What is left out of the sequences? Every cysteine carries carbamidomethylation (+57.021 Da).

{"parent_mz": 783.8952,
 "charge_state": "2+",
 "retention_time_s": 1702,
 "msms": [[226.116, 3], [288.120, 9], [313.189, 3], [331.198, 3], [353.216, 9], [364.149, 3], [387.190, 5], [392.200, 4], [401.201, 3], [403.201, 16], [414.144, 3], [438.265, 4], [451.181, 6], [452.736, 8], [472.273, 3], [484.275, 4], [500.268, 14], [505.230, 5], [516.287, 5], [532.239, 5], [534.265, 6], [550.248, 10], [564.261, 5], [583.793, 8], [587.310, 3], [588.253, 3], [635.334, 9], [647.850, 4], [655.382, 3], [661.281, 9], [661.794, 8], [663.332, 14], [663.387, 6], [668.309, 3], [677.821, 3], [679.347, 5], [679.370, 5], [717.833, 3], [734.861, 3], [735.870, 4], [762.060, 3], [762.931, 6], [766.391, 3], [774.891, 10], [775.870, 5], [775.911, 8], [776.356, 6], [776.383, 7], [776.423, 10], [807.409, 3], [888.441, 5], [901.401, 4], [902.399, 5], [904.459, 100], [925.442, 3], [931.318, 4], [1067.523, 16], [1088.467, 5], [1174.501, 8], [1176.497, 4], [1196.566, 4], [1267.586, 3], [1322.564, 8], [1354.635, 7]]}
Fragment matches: 226.116: internal PQ, 288.120: internal SAE, 353.216: b4-H2O, 364.149: internal AEY, 401.201: internal LSAE, 403.201: y3, 451.181: internal SAEY, 452.736: y7 2+, 472.273: a5, 500.268: b5, 516.287: y4, 534.265: y8 2+, 635.334: a6, 663.332: b6, 677.821: y11 2+, 679.347: y5, 774.891: precursor-H2O 2+, 807.409: y6, 888.441: b8, 904.459: y7, 1067.523: y8, 1196.566: y9, 1354.635: y11
Peptide call: VLSAEYPQYLNNR (confidence 99%)
Modifications: none
Chemical formula: C70H107N19O22
Monoisotopic mass: 1565.7838 Da
Intensity explained: 56%
Cleavages seen: 8 of 12
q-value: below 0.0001

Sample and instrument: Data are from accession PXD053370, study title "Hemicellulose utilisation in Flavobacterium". The sample was obtained from Flavobacterium sp. F52. Recorded for this sample: strain: DSM2064 (UW101); material: whole cells; medium: minimal A medium with xyloglucan. For digestion, trypsin was used. Note that the instrument was Orbitrap Fusion.